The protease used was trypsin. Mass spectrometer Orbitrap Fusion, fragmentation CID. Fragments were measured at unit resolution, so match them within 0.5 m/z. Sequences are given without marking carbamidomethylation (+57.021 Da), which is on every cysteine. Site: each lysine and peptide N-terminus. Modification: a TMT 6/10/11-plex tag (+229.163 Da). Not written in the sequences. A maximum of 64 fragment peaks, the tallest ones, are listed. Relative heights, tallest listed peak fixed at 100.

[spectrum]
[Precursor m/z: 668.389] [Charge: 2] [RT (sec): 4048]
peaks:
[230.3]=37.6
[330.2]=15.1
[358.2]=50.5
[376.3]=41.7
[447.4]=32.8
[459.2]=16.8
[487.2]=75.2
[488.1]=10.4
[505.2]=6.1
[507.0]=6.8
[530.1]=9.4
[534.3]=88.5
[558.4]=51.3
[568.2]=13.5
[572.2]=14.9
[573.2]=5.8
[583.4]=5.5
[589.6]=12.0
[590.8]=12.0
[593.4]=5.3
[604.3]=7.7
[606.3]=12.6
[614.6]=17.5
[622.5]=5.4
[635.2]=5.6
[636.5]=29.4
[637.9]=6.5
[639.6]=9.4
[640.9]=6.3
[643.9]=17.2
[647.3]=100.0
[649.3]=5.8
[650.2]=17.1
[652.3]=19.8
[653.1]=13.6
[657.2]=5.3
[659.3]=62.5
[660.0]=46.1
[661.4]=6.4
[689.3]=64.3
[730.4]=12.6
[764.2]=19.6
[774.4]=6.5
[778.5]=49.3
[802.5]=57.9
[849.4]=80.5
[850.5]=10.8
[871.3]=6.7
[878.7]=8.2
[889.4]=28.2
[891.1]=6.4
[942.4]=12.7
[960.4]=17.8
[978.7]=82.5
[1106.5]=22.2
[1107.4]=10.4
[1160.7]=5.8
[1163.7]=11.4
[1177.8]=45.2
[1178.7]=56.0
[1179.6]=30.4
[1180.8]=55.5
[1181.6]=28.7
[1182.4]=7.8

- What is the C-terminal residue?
  It is lysine (K).

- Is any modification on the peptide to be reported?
  No, nothing to report.

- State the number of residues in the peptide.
  Residue count: 8.

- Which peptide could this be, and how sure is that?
  QEAMISAK
Confidence: high, 99%

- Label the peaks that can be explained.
  y1 at 376.3, y2 at 447.4, y3 at 534.3, y4 at 647.3, y5 at 778.5, y6 at 849.4, y7 at 978.7, b1 at 358.2, b2 at 487.2, b3 at 558.4, b4 at 689.3, b5 at 802.5, b6 at 889.4, b7 at 960.4, b6-H2O at 871.3, b7-H2O at 942.4, a1 at 330.2, a2 at 459.2, a4 at 661.4, a5 at 774.4, p-H2O++ at 659.3, b2 iso1 at 488.1, y6 iso1 at 850.5

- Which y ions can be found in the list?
  y1, y2, y3, y4, y5, y6 and y7.

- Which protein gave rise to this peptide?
  Bardet-Biedl syndrome 7 protein (PAPYR_61, A0ABQ8UZR5), residues 312 to 319.